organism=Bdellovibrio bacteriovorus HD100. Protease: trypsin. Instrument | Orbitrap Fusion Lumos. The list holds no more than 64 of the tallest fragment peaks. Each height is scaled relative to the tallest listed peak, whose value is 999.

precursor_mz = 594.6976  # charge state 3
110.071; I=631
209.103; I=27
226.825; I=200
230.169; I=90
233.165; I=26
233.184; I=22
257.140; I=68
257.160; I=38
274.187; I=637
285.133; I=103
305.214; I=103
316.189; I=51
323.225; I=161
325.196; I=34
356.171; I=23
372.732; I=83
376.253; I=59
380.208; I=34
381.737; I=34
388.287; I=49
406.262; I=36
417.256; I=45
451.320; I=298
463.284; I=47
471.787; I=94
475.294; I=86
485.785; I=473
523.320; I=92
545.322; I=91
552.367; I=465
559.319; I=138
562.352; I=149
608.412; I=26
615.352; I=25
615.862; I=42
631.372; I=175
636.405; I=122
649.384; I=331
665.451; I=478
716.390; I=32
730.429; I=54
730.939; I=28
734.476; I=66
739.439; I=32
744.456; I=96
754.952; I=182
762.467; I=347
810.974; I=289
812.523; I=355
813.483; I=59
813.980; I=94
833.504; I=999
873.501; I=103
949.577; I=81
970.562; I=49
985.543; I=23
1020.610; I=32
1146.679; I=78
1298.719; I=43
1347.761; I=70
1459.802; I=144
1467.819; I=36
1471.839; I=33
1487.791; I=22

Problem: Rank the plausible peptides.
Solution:
  [TMTpro]-TGVSLAHFLTK[TMTpro]	near certain, 99%

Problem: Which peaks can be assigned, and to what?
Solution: 110.071: immonium H, 209.103: int AH, 257.140: int HF-CO, 285.133: int HF, 305.214: intact tag, 356.171: int AHF, 406.262: b1, 451.320: y1, 463.284: b2, 475.294: y5 2+, 485.785: b7 2+, 552.367: y2, 559.319: b8 2+, 562.352: b3, 615.862: b9 2+, 631.372: b4-H2O, 649.384: b4, 665.451: y3, 734.476: a5, 744.456: b5-H2O, 762.467: b5, 812.523: y4, 833.504: b6, 949.577: y5, 970.562: b7, 1020.610: y6

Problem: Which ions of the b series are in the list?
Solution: b1, b2, b3, b4, b5, b6, b7, b8 and b9.

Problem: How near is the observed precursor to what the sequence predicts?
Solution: Compared with the calculated m/z (594.6972), the error amounts to +0.7 ppm.